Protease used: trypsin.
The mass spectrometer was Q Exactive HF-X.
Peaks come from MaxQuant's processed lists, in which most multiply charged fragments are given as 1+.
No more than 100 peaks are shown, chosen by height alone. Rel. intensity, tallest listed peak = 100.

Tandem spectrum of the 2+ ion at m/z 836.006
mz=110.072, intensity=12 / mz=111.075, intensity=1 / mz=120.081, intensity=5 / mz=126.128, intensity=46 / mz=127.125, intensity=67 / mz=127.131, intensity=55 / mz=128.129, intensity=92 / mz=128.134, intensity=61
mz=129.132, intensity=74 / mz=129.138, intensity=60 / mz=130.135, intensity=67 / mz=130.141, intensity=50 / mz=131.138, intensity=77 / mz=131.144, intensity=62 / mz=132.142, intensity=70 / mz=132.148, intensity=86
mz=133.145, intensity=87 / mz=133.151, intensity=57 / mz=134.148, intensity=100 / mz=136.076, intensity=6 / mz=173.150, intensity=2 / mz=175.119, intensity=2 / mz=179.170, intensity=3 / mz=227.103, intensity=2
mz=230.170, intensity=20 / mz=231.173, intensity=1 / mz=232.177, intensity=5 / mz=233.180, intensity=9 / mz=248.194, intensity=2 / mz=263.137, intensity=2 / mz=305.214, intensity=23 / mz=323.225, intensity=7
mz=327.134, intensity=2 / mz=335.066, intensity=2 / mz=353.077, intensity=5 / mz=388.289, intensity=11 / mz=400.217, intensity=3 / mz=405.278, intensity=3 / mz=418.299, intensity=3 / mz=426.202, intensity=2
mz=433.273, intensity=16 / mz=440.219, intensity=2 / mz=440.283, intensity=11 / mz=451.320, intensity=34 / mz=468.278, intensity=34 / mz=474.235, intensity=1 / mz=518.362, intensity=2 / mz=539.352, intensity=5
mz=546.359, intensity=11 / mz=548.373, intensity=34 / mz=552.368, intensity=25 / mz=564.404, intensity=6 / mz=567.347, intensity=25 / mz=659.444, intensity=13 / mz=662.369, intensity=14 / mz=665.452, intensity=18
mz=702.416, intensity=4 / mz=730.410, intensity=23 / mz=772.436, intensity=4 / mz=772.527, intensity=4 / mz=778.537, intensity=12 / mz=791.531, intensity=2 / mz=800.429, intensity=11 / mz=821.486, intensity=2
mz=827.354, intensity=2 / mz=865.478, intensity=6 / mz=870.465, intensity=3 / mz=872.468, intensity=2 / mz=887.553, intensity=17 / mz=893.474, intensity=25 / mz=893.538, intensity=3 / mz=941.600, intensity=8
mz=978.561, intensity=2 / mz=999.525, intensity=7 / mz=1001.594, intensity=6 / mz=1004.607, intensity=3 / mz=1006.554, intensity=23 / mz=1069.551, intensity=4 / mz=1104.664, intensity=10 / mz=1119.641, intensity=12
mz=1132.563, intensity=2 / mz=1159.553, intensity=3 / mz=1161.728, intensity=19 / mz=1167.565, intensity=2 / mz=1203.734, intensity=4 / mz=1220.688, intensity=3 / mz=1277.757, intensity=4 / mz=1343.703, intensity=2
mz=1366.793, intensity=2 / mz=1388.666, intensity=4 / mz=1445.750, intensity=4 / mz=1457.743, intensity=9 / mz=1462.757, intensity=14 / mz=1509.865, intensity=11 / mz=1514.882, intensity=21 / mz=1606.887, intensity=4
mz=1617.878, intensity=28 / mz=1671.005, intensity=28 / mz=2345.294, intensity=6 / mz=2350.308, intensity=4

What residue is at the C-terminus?
K, lysine.

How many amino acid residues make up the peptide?
Number of residues: 8.

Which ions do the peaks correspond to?
  451.320 y1
  552.368 y2
  665.452 y3
  778.537 y4
  941.600 y5
  1104.664 y6
  1203.734 y7
  468.278 b1
  567.347 b2
  730.410 b3
  893.474 b4
  1006.554 b5
  1119.641 b6
  1220.688 b7
  440.283 a1
  539.352 a2
  702.416 a3
  865.478 a4
  978.561 a5
  1671.005 parent
  426.202 internal-VYY
  440.219 internal-YYL
  136.076 immonium Y
  305.214 whole tag
  126.128 reporter
  127.125 reporter
  127.131 reporter
  128.129 reporter
  128.134 reporter
  129.132 reporter
  129.138 reporter
  130.135 reporter
  130.141 reporter
  131.138 reporter
  131.144 reporter
  132.142 reporter
  132.148 reporter
  133.145 reporter
  133.151 reporter
  134.148 reporter

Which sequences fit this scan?
(tmtpro)-YVYYLITK(tmtpro)
Confidence: high, 99%

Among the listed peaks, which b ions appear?
b1, b2, b3, b4, b5, b6 and b7.

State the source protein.
ADP-ribose glycohydrolase OARD1 (OARD1, A0A9F5I9Q0), residues 94 to 101.

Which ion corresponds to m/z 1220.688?
The annotation at m/z 1220.688 is b7, which stands for the first 7 residues (YVYYLIT), charge 1+.

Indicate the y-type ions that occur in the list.
y1, y2, y3, y4, y5, y6 and y7.